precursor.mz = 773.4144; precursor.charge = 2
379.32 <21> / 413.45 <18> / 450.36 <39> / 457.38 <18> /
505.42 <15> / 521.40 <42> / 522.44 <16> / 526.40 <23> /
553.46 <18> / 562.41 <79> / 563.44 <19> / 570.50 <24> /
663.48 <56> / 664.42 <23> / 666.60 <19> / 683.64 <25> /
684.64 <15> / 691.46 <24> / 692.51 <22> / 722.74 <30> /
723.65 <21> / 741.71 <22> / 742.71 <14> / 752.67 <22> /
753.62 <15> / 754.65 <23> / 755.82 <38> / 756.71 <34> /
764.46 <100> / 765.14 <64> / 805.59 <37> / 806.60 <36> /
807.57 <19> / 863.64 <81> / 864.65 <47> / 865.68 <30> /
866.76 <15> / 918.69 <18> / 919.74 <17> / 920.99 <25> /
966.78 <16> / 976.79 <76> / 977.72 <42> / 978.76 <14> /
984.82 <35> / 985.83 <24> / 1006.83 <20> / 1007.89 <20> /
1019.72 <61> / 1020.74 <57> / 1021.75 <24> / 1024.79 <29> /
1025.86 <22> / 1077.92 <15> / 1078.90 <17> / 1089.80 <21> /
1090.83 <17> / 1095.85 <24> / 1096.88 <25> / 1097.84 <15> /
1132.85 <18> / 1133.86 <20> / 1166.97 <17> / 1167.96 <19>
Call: SALNAILSLTGDQSR
Est. probability: 90%
Runners-up: none found
Chemical formula: C64H112N20O24
Theoretical neutral mass: 1544.8158 Da
Error: -1.0 ppm
Share of listed intensity explained: 44%
Cleavages seen: 6 of 14
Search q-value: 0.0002
Precursor neutral mass: 1544.814 Da
Order not fixed by the main ion series: S1-A5, S8-L9, D12-R15
Marked peaks: y(4) at 505.42, y(5) at 562.41, y(6) at 663.48, y(8) at 863.64, y(9) at 976.79, y(10) at 1089.80, b(5) at 457.38, b(6) at 570.50, b(7) at 683.64, b(10) at 984.82, b(6)-17 at 553.46, b(7)-17 at 666.60, b(8)-18 at 752.67, b(10)-18 at 966.78, b(11)-17 at 1024.79, precursor-18^2 at 764.46, y(5) iso1 at 563.44, y(6) iso1 at 664.42, y(8) iso1 at 864.65, y(9) iso1 at 977.72, b(10) iso1 at 985.83, b(11)-17 iso1 at 1025.86, y(10) iso1 at 1090.83

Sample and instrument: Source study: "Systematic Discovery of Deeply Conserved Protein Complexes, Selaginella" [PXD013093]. Derived from Selaginella moellendorffii. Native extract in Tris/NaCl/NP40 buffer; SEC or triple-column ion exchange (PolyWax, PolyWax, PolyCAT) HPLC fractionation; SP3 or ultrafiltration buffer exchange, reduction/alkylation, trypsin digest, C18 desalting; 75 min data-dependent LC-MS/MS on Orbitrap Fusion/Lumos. Conditions of this sample: run type: fraction series; material: green tissue; extract: native protein extract, size exclusion chromatography; fraction: SEC fraction 04. The sample was digested using trypsin. The measurements were made on Orbitrap Fusion Lumos. Fragment tolerance: 0.5 m/z.